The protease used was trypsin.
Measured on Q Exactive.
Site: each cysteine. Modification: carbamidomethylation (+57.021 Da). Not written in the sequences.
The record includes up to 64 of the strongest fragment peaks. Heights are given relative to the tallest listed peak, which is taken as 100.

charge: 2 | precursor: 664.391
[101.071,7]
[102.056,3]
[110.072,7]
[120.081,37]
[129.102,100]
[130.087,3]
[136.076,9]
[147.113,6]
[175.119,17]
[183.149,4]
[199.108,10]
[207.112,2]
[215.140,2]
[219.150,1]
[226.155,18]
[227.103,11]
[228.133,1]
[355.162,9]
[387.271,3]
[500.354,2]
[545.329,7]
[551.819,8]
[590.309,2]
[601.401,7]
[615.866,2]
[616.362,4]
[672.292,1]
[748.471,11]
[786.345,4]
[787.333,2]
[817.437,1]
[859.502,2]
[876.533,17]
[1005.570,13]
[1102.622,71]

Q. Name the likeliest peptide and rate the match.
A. PKPEQFTILVR (99%)

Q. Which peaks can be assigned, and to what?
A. 1102.622 is y_9; 120.081 is imm. F; 226.155 is b_2; 876.533 is y_7; 175.119 is y_1; 1005.570 is y_8; 748.471 is y_6; 227.103 is int PE; 199.108 is int PE-28; 355.162 is int PEQ; 551.819 is y_9^2; 101.071 is imm. Q; 601.401 is y_5; 102.056 is imm. E; 387.271 is y_3; 500.354 is y_4; 859.502 is y_7-17; 615.866 is y_10^2; 215.140 is int TI

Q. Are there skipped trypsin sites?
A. None.

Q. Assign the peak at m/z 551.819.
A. The annotation at m/z 551.819 is y_9^2, which stands for the last 9 residues (PEQFTILVR), charge 2+.

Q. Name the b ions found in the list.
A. b2.

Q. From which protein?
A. Hyperosmolality-gated Ca2+ permeable channel 2.4 (OSCA2.4, F4I248), residues 184 to 194; number of other genes with the same peptide: 2.